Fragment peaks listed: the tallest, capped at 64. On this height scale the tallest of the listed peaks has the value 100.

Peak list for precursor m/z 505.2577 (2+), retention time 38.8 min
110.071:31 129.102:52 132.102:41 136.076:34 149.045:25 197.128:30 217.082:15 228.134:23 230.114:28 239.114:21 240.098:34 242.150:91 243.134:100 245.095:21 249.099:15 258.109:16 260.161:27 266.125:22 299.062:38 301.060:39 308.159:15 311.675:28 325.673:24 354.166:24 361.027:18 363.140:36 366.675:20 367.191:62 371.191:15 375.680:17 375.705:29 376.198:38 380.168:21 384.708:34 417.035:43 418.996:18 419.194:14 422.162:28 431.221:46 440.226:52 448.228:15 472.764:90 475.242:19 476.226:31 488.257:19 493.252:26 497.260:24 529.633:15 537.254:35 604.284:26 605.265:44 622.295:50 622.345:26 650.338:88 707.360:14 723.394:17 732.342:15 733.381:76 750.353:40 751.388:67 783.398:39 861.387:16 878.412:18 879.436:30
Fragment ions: 132.10 y1 +I; 260.16 y2 +Q; 266.13 b2 +QH; 380.17 b3 +N; 493.25 b4 +L; 622.30 b5 +E; 750.35 b6 +Q; 375.68 b6++; 878.41 b7 +Q; 242.15 y2-H2O; 243.13 y2-NH3; 371.19 y3-NH3; 249.10 b2-NH3; 363.14 b3-NH3; 475.24 b4-H2O; 476.23 b4-NH3; 604.28 b5-H2O; 605.27 b5-NH3; 732.34 b6-H2O; 366.68 b6-H2O++; 861.39 b7-NH3; 110.07 imm(H)
Assignment: QHNLEQQI
Certainty: confident, 99%
Mods: none | Calculated monoisotopic mass: 1008.4989 Da

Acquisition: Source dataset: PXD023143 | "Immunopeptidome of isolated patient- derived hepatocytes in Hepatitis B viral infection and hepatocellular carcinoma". In terms of species, the sample is from Homo sapiens. Recorded for this sample: extract: HLA-I bound peptides (immunoprecipitation). The peptides were not produced by a protease digestion step. Spectra were recorded on Orbitrap Fusion Lumos using HCD fragmentation.